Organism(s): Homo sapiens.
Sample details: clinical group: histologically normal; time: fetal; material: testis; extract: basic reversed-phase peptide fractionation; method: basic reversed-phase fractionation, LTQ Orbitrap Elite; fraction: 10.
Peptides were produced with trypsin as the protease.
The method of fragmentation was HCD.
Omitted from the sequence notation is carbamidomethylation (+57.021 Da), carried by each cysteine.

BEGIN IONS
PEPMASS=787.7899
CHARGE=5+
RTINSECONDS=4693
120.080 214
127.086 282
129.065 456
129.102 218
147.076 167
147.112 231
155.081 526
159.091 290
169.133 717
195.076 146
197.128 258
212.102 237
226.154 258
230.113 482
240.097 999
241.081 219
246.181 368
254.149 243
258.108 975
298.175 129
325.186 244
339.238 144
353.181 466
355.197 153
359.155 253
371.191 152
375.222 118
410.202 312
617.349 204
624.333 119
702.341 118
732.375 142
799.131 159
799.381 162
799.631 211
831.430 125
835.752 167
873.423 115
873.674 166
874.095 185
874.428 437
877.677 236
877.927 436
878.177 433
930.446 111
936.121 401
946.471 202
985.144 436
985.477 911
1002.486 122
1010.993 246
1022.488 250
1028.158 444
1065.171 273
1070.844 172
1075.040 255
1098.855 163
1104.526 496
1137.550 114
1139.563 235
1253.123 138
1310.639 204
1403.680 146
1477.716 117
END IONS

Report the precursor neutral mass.
3933.913 Da, calculated as (m/z − 1.00728) × 5.

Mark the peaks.
120.080 → imm F
127.086 → internal GP-CO
129.102 → y1-H2O
147.112 → y1
155.081 → internal GP
159.091 → imm W
169.133 → internal PV-CO
197.128 → internal PV
230.113 → a2
240.097 → b2-H2O
241.081 → b2-NH3
246.181 → y2
254.149 → internal GPV
258.108 → b2
298.175 → internal PVT
353.181 → b3-H2O
355.197 → internal GPVT
359.155 → internal TQE
371.191 → b3
375.222 → y3
410.202 → b4-H2O
617.349 → y5
624.333 → b6
702.341 → internal PVTQEF
732.375 → y6
831.430 → y14 2+
835.752 → y21 3+
874.095 → y22 3+
874.428 → y22 3+ isotope
936.121 → y23 3+
946.471 → y16 2+
985.144 → y24 3+
985.477 → y24 3+ isotope
1002.486 → y17-NH3 2+
1010.993 → y17 2+
1022.488 → b17 2+
1028.158 → y25 3+
1070.844 → y26 3+
1075.040 → y18 2+
1104.526 → y27 3+
1139.563 → y19 2+
1253.123 → y21 2+
1310.639 → y22 2+
1403.680 → y23 2+

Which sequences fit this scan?
EQLGPVTQEFWDNLEKETEGLRQEMSKDLEEVK
ID confidence: confident

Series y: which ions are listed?
y1, y2, y3, y5, y6, y14, y16, y17, y18, y19, y21, y22, y23, y24, y25, y26 and y27.

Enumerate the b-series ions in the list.
b2, b3, b6 and b17.

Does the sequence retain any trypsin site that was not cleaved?
3: after K16, R22 and K27.

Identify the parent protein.
Apolipoprotein A-I (APOA1, P02647), residues 86 to 118.